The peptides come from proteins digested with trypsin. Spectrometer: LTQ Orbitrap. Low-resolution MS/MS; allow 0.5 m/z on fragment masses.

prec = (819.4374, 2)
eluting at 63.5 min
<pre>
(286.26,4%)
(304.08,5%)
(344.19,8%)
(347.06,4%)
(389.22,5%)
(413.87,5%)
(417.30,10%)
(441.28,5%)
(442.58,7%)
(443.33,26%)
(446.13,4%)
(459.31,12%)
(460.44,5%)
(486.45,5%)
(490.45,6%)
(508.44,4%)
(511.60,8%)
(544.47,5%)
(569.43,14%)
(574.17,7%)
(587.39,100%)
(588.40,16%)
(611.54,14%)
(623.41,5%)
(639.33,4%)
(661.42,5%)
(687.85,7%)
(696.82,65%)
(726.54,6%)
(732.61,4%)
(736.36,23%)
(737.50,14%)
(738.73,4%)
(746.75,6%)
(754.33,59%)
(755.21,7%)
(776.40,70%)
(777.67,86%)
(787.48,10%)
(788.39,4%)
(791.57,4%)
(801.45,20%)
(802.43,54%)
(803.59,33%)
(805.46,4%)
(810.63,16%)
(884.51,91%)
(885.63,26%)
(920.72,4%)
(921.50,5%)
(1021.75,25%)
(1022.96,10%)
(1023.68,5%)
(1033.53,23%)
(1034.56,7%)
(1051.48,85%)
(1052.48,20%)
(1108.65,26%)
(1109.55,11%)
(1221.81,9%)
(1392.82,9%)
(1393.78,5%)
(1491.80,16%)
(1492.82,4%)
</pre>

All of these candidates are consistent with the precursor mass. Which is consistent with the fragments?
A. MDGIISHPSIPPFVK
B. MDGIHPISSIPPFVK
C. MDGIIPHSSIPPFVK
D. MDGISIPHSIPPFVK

Best fit: A
Series b and y, matched ions: 19 for A, 14 for B, 15 for C and 16 for D.

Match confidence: 0.99
Fragment annotation:
y5+	587.39
y8+	884.51
b10+	1051.48
y13++ or b13++	696.82
b7+	754.33
y8+ M+1	885.63
y10+	1108.65
y9+	1021.75
b7-H2O+	736.36
b10-H2O+	1033.53
b10+ M+1	1052.48
b14+	1491.80
prec-H2O++	810.63
y5+ M+1	588.40
b7-H2O+ M+1	737.50
y5-H2O+	569.43
y11++	611.54
y10+ M+1	1109.55
y7+	787.48
b4+	417.30
y11+	1221.81
b13+	1392.82
y9++	511.60
b7+ M+1	755.21
y4+	490.45
b13+ M+1	1393.78
a4+	389.22
b3+	304.08
b14+ M+1	1492.82
b3-H2O+	286.26
y7+ M+1	788.39